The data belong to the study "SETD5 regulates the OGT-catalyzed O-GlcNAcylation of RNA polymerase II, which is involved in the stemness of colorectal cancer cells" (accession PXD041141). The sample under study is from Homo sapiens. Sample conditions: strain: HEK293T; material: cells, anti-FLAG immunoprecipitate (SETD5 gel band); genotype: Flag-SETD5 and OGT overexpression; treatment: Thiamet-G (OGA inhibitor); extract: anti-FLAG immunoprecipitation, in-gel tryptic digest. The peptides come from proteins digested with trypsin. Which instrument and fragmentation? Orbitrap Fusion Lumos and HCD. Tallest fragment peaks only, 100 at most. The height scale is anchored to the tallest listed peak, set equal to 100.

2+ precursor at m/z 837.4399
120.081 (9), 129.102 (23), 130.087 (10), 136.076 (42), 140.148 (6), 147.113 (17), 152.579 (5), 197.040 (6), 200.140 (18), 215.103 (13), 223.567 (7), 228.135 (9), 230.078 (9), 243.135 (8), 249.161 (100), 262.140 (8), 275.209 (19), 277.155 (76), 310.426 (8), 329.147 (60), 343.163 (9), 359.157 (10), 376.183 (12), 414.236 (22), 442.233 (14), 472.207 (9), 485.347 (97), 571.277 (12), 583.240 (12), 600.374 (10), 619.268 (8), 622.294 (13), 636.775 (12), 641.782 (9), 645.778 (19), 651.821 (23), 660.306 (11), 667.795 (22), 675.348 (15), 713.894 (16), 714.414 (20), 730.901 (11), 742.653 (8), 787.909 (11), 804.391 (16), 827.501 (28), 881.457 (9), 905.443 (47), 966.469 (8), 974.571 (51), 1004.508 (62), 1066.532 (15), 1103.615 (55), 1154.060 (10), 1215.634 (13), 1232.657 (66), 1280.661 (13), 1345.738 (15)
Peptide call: VDNLEEFLNDPLKK (confidence 99%)
Theoretical neutral mass: 1672.8672 Da | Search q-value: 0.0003 | Precursor neutral mass: 1672.865 Da
What each peak is: {"120.081": "F immonium", "129.102": "y1-H2O", "130.087": "y1-NH3", "147.113": "y1", "200.140": "int NL-CO", "215.103": "b2", "228.135": "int NL", "230.078": "int DN", "243.135": "int LE", "275.209": "y2", "329.147": "b3", "343.163": "int DNL", "414.236": "a4", "442.233": "b4", "472.207": "int DNLE", "485.347": "y4", "571.277": "b5", "600.374": "y5", "714.414": "y6", "787.909": "y13++", "827.501": "y7", "974.571": "y8", "1103.615": "y9", "1215.634": "y10-NH3", "1232.657": "y10", "1345.738": "y11"}